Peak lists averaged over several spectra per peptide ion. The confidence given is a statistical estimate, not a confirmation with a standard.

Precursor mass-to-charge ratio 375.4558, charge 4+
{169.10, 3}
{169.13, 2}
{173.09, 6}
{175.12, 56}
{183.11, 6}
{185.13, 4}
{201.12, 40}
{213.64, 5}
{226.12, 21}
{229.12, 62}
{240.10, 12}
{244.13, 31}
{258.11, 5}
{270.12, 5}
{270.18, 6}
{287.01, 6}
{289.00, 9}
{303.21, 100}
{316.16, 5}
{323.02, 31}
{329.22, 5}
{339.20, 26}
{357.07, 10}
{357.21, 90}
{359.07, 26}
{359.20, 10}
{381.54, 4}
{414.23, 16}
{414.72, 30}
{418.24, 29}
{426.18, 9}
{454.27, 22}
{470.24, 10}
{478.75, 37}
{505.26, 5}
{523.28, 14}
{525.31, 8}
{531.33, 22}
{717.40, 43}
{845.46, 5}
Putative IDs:
1. DKIPAEQWLDKR	confident
Formula: C67H107N19O20
Calculated monoisotopic mass: 1497.7940 Da
From protein: Protein/nucleic acid deglycase 3 (yajL, Q46948)
Protein positions: 132-143
Species: Escherichia coli
Order taken from the database: D1-K2, A5-E6
Identified fragments:
{169.10, 3} "int. PA"
{169.13, 2} "unassigned"
{173.09, 6} "unassigned"
{175.12, 56} "y1"
{183.11, 6} "unassigned"
{185.13, 4} "unassigned"
{201.12, 40} "int. LD-CO"
{213.64, 5} "unassigned"
{226.12, 21} "b2-H2O"
{229.12, 62} "int. LD"
{240.10, 12} "int. EQ-H2O"
{244.13, 31} "b2"
{258.11, 5} "int. EQ"
{270.12, 5} "unassigned"
{270.18, 6} "unassigned"
{287.01, 6} "unassigned"
{289.00, 9} "unassigned"
{303.21, 100} "y2"
{316.16, 5} "unassigned"
{323.02, 31} "unassigned"
{329.22, 5} "a3"
{339.20, 26} "b3-H2O"
{357.07, 10} "unassigned"
{357.21, 90} "b3"
{359.07, 26} "unassigned"
{359.20, 10} "y5++"
{381.54, 4} "y9+++"
{414.23, 16} "y6-H2O++"
{414.72, 30} "y6-NH3++"
{418.24, 29} "y3"
{426.18, 9} "unassigned"
{454.27, 22} "b4"
{470.24, 10} "unassigned"
{478.75, 37} "y7-H2O++"
{505.26, 5} "unassigned"
{523.28, 14} "y8++"
{525.31, 8} "unassigned"
{531.33, 22} "y4"
{717.40, 43} "y5"
{845.46, 5} "y6"

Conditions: Sample from Escherichia coli. MS2 fragmentation method: HCD.